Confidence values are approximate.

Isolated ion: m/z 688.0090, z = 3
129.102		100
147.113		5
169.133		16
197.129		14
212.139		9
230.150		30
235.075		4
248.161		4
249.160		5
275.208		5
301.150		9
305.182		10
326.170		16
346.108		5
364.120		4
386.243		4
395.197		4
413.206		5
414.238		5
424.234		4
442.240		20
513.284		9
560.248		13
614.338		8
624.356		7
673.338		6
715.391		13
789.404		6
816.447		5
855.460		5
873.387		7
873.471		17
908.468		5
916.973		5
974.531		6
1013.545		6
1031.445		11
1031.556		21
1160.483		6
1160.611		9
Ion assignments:
  147.113 y1+
  248.161 y2+
  305.182 y3+
  442.240 y4+
  513.284 y5+
  230.150 b2+
  395.197 b7++
  129.102 y1-H2O+
  424.234 y4-H2O+
  212.139 b2-H2O+
  326.170 PVE internal
  346.108 ESM[Oxidation]-H2O internal
  364.120 ESM[Oxidation] internal
  413.206 PVES internal
Peptide matches:
  TKPVESM[Oxidation]LEGTGTTTAHGTK (prob. 0.90)
Mods: oxidation on M7
Elemental formula: C85H144N24O33S
Intensity explained: 51%
Cleavages seen: 7 of 19
Protein match: Solute carrier family 7 member 14 (SLC7A14, Q8TBB6)
Organism: Homo sapiens

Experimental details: Taxonomy: Homo sapiens. Peptides were produced with trypsin as the protease. Ions fragmented via HCD.